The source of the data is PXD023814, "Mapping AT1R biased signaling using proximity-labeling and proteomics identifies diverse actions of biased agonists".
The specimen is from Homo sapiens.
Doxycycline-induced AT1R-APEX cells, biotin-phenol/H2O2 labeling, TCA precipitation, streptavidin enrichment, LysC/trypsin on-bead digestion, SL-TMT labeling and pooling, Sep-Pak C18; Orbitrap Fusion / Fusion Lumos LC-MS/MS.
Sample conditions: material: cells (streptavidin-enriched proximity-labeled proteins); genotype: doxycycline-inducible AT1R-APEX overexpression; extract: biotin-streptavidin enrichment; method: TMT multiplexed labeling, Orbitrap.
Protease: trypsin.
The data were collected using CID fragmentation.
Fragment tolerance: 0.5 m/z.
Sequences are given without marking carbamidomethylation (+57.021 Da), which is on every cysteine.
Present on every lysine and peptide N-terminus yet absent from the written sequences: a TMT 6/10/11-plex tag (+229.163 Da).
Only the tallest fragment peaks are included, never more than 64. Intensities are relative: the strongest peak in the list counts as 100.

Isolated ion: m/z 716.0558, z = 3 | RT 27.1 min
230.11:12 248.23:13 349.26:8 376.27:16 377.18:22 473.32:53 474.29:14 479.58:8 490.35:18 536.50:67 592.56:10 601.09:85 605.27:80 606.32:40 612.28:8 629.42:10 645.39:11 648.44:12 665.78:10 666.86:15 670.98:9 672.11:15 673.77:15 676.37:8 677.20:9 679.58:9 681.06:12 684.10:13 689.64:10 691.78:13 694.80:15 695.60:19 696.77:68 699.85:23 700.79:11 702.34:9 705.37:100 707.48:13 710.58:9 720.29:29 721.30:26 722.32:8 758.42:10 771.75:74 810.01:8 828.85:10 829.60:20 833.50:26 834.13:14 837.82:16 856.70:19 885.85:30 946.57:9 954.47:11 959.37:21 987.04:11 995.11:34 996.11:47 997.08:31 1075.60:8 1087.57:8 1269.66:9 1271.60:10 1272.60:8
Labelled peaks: a1 (349.26); y1 (376.27); b1 (377.18); y2 (473.32); y2 M+1 (474.29); b2 (490.35); y7^2+ (536.50); y8^2+ (601.09); b3 (605.27); b3 M+1 (606.32); y3 (629.42); b10^2+ (695.60); b4-18 (702.34); b4 (720.29); y11^2+ (771.75); b13^2+ or y13^2+ (885.85); b6 (946.57); b7 (1075.60)
Top candidate: FLDDPEENSLQRPK
How sure: 99%
Mods: only the fixed ones
Formula: C89[13C]8H154N22[15N]2O30
Precursor mass error: -0.7 ppm
Intensity explained: 43%
Cleavages seen: 10 of 13
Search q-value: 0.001
From protein: Afadin (AFDN, P55196)
Position in protein: 745-758
Organism: Homo sapiens
Neutral mass: 2145.146 Da
Order not shown by the fragments: P5-E6, N8-L10